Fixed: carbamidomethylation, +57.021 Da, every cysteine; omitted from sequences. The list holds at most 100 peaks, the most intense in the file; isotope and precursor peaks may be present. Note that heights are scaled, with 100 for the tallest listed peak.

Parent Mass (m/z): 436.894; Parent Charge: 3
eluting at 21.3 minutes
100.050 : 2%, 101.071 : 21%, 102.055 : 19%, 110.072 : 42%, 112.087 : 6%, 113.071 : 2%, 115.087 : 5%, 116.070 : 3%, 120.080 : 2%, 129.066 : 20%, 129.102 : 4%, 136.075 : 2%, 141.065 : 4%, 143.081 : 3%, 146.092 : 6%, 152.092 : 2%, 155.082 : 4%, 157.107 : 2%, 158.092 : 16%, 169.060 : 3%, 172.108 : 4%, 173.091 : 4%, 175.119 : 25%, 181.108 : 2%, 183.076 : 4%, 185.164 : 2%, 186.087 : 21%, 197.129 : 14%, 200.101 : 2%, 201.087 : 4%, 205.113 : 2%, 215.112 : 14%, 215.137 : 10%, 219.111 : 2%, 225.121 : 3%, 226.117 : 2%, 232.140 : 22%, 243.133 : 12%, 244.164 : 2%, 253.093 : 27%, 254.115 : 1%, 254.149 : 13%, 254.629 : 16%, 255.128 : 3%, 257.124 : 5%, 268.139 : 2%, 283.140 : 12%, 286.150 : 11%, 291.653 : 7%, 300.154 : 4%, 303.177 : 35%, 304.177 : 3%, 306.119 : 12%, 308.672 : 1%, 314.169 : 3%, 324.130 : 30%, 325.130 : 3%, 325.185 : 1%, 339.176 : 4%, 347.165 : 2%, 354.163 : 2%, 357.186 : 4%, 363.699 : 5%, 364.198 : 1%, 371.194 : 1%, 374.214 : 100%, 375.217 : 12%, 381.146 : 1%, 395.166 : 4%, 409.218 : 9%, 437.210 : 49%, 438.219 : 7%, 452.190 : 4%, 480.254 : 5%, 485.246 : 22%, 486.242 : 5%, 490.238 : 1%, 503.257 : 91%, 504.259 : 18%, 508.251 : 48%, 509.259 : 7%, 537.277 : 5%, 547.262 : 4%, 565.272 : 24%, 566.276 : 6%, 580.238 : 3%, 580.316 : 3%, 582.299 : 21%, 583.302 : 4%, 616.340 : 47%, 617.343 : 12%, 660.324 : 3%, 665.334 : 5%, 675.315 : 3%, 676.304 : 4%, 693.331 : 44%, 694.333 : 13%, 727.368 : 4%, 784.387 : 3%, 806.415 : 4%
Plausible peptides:
1. HDALAGQLEAAGR | confident
PTMs: none
Elemental formula: C54H89N19O19
Monoisotopic mass: 1307.6582 Da
Intensity explained: 81%
Source protein: Probable cytosol aminopeptidase (pepA, A0A0H3C759)
Residues: 424-436
Neutral mass: 1307.660 Da
Order taken from the database: H1-D2
Identified fragments: imm Q = 101.071, imm E = 102.055, imm H = 110.072, imm R-NH3 = 112.087, int. AA-CO = 115.087, int. AG = 129.066, int. AA = 143.081, y3++ = 152.092, y1-H2O = 157.107, y1-NH3 = 158.092, int. EA-CO = 173.091, y1 = 175.119, int. EA-H2O = 183.076, int. GQ = 186.087, int. AAG = 200.101, int. EA = 201.087, y2-NH3 = 215.112, int. LE-CO = 215.137, b4++ = 219.111, int. LE-H2O = 225.121, y2 = 232.140, int. LE = 243.133, b2 = 253.093, b5++ = 254.629, b5++ M+1 = 255.128, int. AGQ = 257.124, b6++ = 283.140, y3-NH3 = 286.150, int. DAL = 300.154, y3 = 303.177, b3-H2O = 306.119, y6++ = 308.672, int. LEA = 314.169, b3 = 324.130, b7++ = 347.165, y4-NH3 = 357.186, y7-H2O++ = 363.699, y7-H2O++ M+1 = 364.198, int. QLE = 371.194, y4 = 374.214, y4 M+1 = 375.217, a5 = 480.254, y5-H2O = 485.246, b5-H2O = 490.238, y5 = 503.257, y5 M+1 = 504.259, b5 = 508.251, b5 M+1 = 509.259, a6 = 537.277, b6-H2O = 547.262, b6 = 565.272, b6 M+1 = 566.276, y6 = 616.340, y6 M+1 = 617.343, a7 = 665.334, b7-H2O = 675.315, b7-NH3 = 676.304, b7 = 693.331, b7 M+1 = 694.333, y7-NH3 = 727.368, y8-NH3 = 784.387, b8 = 806.415

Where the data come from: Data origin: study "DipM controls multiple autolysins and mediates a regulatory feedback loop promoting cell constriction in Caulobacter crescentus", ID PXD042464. The biological source of the sample is Caulobacter vibrioides. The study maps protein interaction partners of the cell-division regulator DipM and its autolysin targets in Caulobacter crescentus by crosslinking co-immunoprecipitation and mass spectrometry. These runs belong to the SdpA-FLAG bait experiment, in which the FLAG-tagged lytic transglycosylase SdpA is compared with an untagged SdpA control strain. Sample details: strain: NA1000 derivative; material: cells; extract: anti-FLAG co-immunoprecipitation after formaldehyde crosslinking. Proteins were subjected to digestion with trypsin. MS2 spectra: HCD, acquired on Q Exactive Plus.